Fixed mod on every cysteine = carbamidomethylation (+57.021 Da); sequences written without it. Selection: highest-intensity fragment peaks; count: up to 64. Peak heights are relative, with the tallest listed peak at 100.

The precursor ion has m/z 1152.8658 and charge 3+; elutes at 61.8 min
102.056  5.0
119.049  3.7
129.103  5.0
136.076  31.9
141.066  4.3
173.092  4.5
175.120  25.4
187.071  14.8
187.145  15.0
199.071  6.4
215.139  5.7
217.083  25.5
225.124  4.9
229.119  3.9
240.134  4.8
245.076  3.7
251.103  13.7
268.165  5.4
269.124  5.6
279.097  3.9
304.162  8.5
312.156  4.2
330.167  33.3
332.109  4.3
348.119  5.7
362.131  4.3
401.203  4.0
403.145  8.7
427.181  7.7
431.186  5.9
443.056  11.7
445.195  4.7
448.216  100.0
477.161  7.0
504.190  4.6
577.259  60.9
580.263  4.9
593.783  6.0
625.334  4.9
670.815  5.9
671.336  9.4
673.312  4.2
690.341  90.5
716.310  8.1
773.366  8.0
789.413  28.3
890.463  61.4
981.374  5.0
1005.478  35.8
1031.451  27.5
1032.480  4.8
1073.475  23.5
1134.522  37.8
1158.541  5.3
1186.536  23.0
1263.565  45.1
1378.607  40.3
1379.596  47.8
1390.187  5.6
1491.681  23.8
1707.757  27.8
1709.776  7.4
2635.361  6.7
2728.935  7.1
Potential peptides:
- ADTDLAEKDNIATIDYSELDEEDTVIEGSER: secure, 99%
Modifications: none
Elemental formula: C143H226N36O63
Theoretical neutral mass: 3455.5587 Da
Share of listed intensity explained: 77%
Cleavages seen: 18 of 30
Matched peaks:
102.056  5.0 Imm-E
119.049  3.7 unassigned
129.103  5.0 unassigned
136.076  31.9 Imm-Y
141.066  4.3 unassigned
173.092  4.5 int. AT
175.120  25.4 y1
187.071  14.8 b2
187.145  15.0 int. TI-CO
199.071  6.4 int. DT-H2O
215.139  5.7 int. TI
217.083  25.5 int. DT
225.124  4.9 unassigned
229.119  3.9 int. DL
240.134  4.8 unassigned
245.076  3.7 int. DE
251.103  13.7 int. YS
268.165  5.4 unassigned
269.124  5.6 unassigned
279.097  3.9 int. DY
304.162  8.5 y2
312.156  4.2 int. TDL-H2O
330.167  33.3 int. TDL
332.109  4.3 int. DTD
348.119  5.7 unassigned
362.131  4.3 unassigned
401.203  4.0 int. TDLA
403.145  8.7 b4
427.181  7.7 unassigned
431.186  5.9 y4-NH3
443.056  11.7 unassigned
445.195  4.7 int. DTDL
448.216  100.0 y4
477.161  7.0 unassigned
504.190  4.6 unassigned
577.259  60.9 y5
580.263  4.9 unassigned
593.783  6.0 b11(2+)
625.334  4.9 unassigned
670.815  5.9 b13-H2O(2+)
671.336  9.4 unassigned
673.312  4.2 y6-NH3
690.341  90.5 y6
716.310  8.1 b7
773.366  8.0 unassigned
789.413  28.3 y7
890.463  61.4 y8
981.374  5.0 unassigned
1005.478  35.8 y9
1031.451  27.5 unassigned
1032.480  4.8 unassigned
1073.475  23.5 b10
1134.522  37.8 y10
1158.541  5.3 unassigned
1186.536  23.0 unassigned
1263.565  45.1 y11
1378.607  40.3 y12
1379.596  47.8 unassigned
1390.187  5.6 unassigned
1491.681  23.8 y13
1707.757  27.8 y15
1709.776  7.4 unassigned
2635.361  6.7 unassigned
2728.935  7.1 unassigned

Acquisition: Recorded for this sample: material: cell pellet. Cleaved with trypsin. Instrument: Q Exactive.